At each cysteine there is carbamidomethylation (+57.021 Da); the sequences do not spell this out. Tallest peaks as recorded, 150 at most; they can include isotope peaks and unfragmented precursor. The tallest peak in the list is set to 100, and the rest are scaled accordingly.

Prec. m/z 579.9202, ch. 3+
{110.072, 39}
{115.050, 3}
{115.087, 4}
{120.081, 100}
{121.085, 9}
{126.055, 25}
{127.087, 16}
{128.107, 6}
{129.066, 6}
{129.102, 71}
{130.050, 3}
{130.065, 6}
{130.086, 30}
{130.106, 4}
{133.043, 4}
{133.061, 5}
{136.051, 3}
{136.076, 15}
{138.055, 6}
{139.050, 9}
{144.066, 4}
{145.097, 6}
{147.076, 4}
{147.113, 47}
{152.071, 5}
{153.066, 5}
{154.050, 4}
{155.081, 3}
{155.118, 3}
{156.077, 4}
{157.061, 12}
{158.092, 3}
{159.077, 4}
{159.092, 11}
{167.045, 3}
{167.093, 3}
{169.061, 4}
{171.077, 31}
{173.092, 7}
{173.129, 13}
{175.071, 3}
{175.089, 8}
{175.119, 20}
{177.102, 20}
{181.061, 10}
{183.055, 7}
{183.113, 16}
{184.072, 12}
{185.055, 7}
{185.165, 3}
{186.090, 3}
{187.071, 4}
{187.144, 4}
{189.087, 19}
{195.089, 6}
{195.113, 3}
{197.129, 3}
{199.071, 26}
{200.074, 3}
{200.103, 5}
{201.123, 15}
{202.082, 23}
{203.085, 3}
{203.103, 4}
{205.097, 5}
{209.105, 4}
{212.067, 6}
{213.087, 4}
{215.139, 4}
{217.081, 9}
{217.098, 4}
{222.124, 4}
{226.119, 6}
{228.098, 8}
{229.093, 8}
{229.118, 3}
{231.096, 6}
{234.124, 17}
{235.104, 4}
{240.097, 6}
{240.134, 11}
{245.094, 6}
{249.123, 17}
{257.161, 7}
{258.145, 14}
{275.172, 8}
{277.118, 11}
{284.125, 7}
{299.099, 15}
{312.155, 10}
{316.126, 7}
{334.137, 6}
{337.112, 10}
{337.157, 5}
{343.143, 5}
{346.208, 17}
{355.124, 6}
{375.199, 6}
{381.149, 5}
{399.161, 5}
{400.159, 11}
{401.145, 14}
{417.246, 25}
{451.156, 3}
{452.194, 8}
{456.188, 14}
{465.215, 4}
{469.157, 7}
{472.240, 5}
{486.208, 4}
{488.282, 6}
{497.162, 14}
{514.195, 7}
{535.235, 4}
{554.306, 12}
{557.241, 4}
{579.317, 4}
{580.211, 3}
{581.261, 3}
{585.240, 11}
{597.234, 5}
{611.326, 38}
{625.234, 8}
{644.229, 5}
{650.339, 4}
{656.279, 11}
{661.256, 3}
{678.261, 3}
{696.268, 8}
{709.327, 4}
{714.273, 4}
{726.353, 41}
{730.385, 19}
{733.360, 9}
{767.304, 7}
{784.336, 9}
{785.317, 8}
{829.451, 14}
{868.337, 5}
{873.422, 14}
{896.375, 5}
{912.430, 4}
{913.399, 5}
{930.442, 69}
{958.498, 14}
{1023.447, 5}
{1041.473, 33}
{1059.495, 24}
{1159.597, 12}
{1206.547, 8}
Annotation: 110.072 immonium H, 120.081 immonium F, 121.085 immonium F+i, 129.102 y1-H2O, 130.086 y1-NH3, 147.076 int(SS-CO), 147.113 y1, 157.061 int(SS-H2O), 159.077 int(EG-CO), 167.093 int(GH-CO), 169.061 int(EG-H2O), 175.071 int(SS), 177.102 int(GF-CO), 184.072 int(SN-H2O), 187.071 int(EG), 189.087 a2, 195.089 int(GH), 199.071 b2-H2O, 200.074 b2-H2O+i, 200.103 int(AQ), 202.082 int(SN), 203.085 int(SN)+i, 205.097 int(GF), 209.105 int(HA), 217.081 b2, 229.093 int(NN), 249.123 int(FE-CO), 257.161 y2-H2O, 258.145 y2-NH3, 275.172 y2, 277.118 int(FE), 316.126 int(SNN), 334.137 int(FEG), 346.208 y3, 381.149 int(N[Deamidated]GHA), 417.246 y4, 514.195 b5-H2O, 554.306 y5, 611.326 y6, 661.256 b12(2+), 709.327 y7-NH3, 726.353 y7, 873.422 y8, 930.442 y9, 1041.473 y10-H2O, 1059.495 y10, 1206.547 y11
Candidate: ESSNNFEGFN[Deamidated]GHAAQK - secure, 99%
Mods: deamidation on N10
Elemental formula: C73H104N22O28
Error: -0.2 ppm
Intensity explained: 53%
Bond coverage: 12 of 15
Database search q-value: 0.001

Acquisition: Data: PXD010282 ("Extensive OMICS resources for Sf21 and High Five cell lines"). Species listed for the study: Spodoptera frugiperda and Trichoplusia ni. Proteogenomic resource study building genome assemblies and gene predictions for the insect cell lines Sf21 (Spodoptera frugiperda) and High Five (Trichoplusia ni). Deep proteomes of each cell line were acquired to validate predicted genes; there is no experimental treatment. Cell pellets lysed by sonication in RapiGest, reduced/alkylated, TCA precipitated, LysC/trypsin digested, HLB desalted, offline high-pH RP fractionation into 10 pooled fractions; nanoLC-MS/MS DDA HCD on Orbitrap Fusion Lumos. Sample conditions: strain: Sf21; material: cells; extract: tryptic peptides, high pH reversed-phase prefractionated; method: MaxQuant Andromeda peak list, HCD FTMS. Protein digestion was performed with trypsin. The peak lists were processed by MaxQuant, which moves fragments of known charge to their 1+ m/z.